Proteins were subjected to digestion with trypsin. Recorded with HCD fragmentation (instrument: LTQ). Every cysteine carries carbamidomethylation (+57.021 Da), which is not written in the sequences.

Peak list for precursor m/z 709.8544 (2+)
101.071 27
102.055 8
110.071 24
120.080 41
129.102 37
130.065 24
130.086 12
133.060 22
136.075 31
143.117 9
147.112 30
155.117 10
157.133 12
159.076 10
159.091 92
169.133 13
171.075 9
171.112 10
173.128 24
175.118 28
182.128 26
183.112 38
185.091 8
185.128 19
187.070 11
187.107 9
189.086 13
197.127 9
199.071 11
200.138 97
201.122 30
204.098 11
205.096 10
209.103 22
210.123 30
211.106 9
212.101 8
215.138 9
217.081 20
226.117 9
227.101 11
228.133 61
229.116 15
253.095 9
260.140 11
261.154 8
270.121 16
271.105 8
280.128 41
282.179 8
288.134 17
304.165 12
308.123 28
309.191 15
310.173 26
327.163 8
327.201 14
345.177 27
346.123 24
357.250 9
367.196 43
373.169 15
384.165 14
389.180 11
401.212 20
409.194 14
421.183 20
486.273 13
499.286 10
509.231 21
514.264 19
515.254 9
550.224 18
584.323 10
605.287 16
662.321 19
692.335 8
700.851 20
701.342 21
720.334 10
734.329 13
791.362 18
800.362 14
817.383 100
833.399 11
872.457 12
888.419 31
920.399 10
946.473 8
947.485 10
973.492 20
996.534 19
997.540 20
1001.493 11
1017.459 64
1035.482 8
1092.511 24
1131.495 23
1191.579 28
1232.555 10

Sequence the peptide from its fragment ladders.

Precursor m/z 709.8544 at 2+ works out to 1417.694 Da neutral mass.

The y series is read from the C-terminus and starts from water plus a proton (19.018):
y1 147.112: +128.094 = K
y2 261.154: +114.042 = N
y3 421.183: +160.029 = C(+57.02)
y4 550.224: +129.041 = E
y6 720.334: +170.110 = a mass that would fit A + V, or G + L/I
y7 817.383: +97.049 = P
y8 888.419: +71.036 = A
y9 1035.482: +147.063 = F
y10 1092.511: +57.029 = G
y11 1191.579: +99.068 = V
Beyond the last y ion, up to the whole peptide (MH+): 227.12 = a mass that would fit A + R, or L/I + N, or Q + V

b ions: N-terminus first, starting mass one proton (1.007):
b2 228.133: +227.126 = a mass that would fit A + R, or L/I + N, or Q + V
b3 327.201: +99.068 = V

These singly charged ions give only part of the sequence: (227.126 Da)VGFAP(170.110 Da)ECNK.

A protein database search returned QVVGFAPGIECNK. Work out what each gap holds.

227.126 Da is QV, whose residues add up to 227.127.
170.110 Da is GI, whose residues add up to 170.106.
Its calculated mass is 1417.702 Da, and the precursor gives 1417.694.

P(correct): 90%
Labelled peaks:
| m/z | ion |
|---|---|
| 817.383 | y7 |
| 200.138 | a2 |
| 228.133 | b2 |
| 367.196 | b4-NH3 |
| 120.080 | immonium F |
| 129.102 | y1-H2O |
| 888.419 | y8 |
| 147.112 | y1 |
| 210.123 | b2-H2O |
| 1191.579 | y11 |
| 101.071 | a1 |
| 310.173 | b3-NH3 |
| 1092.511 | y10 |
| 701.342 | precursor-NH3^2+ |
| 700.851 | precursor-H2O^2+ |
| 421.183 | y3 |
| 514.264 | b5-NH3 |
| 550.224 | y4 |
| 309.191 | b3-H2O |
| 409.194 | y7^2+ |
| 800.362 | y7-NH3 |
| 327.201 | b3 |
| 130.086 | y1-NH3 |
| 304.165 | int. VGF |
| 720.334 | y6 |
| 584.323 | b6-H2O |
| 211.106 | b2-NH3 |
| 226.117 | int. APG |
| 1035.482 | y9 |
| 261.154 | y2 |
| 102.055 | immonium E |
Probably mixed in: WTNPEEFNPER, 2+, precursor 709.82. Ions: y1 175.118, b2 288.134, y3 401.212, y4 515.254, y5 662.321, y6 791.362, y7 920.399, y8 1017.459, y9 1131.495, y10 1232.555